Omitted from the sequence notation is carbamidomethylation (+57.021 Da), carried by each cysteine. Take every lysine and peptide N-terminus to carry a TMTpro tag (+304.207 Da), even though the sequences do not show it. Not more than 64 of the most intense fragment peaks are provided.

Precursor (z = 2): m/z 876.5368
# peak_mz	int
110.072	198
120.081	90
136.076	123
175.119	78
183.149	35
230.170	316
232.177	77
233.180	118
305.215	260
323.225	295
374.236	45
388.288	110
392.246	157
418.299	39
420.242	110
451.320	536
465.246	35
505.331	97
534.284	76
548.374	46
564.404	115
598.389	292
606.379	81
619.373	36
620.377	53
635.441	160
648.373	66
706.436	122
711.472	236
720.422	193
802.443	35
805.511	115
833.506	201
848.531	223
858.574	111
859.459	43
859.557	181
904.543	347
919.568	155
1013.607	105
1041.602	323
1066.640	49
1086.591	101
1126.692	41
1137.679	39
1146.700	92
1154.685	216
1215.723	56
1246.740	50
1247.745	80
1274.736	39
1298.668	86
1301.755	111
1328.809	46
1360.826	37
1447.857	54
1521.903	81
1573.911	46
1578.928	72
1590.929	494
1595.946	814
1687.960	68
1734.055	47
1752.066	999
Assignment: SLTGGIAHLFK (prob. 99%)
Modifications: only the fixed ones | Elemental formula: C69[13C]14H136N16[15N]4O20 | Bonds covered: 9 of 10 | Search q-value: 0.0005 | Protein: Dihydrolipoyl dehydrogenase (DLD, A0A9F5JBR0) | Taxon: Python bivittatus | Order not fixed by the main ion series: none
Ion assignments: immonium H at 110.07, immonium F at 120.08, cleaved tag at 305.22, b1 at 392.25, y1 at 451.32, b2 at 505.33, y2 at 598.39, b3 at 606.38, y3 at 711.47, b5 at 720.42, a6 at 805.51, b6 at 833.51, y4 at 848.53, b7 at 904.54, y5 at 919.57, a8 at 1013.61, b8 at 1041.60, a9 at 1126.69, y8 at 1146.70, b9 at 1154.69, y9 at 1247.75, b10 at 1301.76, y10 at 1360.83, precursor at 1752.07

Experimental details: Derived from Python bivittatus. Cleavage enzyme: trypsin. Which instrument? Q Exactive HF-X. These are deconvoluted peaks, so an ion of higher charge, the precursor included, can appear at its 1+ m/z.